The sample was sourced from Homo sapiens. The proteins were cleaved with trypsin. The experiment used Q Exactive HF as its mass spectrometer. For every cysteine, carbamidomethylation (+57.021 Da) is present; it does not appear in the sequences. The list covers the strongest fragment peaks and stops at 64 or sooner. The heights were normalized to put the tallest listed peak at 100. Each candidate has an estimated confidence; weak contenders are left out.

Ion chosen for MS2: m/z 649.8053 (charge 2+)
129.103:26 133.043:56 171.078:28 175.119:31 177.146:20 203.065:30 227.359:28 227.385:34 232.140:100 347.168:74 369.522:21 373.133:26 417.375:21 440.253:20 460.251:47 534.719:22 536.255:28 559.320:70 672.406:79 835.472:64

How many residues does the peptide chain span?
It has 11 residues.

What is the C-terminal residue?
R, arginine.

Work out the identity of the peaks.
133.043 = imm(C(cam)) | 175.119 = y1 | 203.065 = b2 | 232.140 = y2 | 347.168 = y3 | 460.251 = y4 | 559.320 = y5 | 672.406 = y6 | 835.472 = y7

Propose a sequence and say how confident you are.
{"SDCTYIVLN(+0.98)GR": 0.99}

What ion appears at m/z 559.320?
For m/z 559.320, the assignment is y5: the last 5 residues (VLNGR), charge 1+.

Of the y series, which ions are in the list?
y1, y2, y3, y4, y5, y6 and y7.